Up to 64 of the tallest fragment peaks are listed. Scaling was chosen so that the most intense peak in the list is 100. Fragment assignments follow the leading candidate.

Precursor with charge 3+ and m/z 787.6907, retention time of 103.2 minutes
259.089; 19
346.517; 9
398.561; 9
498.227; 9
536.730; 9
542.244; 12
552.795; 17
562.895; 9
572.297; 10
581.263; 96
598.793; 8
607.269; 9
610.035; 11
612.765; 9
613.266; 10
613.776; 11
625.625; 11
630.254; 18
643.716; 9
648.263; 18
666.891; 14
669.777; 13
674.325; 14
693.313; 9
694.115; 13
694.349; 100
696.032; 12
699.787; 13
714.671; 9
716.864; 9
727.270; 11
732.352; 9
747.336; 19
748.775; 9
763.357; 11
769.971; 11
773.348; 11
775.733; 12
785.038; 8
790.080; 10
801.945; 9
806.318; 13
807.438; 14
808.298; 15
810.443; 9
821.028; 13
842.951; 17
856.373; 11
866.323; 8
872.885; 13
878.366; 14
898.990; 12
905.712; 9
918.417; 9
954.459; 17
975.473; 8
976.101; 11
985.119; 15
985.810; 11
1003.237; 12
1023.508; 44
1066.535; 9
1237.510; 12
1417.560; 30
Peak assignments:
581.263 y4
694.349 y5 +I
807.438 y6 +I
1023.508 y8 +DT
648.263 b6
747.336 b7 +V
878.366 b8 +M
1237.510 b11 +TEE
630.254 b6-H2O
Proposed peptide: VTEC(cam)GTVMTEETDTIIYENR
Estimated confidence: high
Competing matches: none
Error: -0.4 ppm
Matched intensity: 35%
Residues the ladder does not order: V1-T6, T9-E11, D13-T14, Y17-R20

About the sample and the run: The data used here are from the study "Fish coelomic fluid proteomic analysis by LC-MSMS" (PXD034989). The protease used was trypsin. For these measurements the instrument was timsTOF Pro.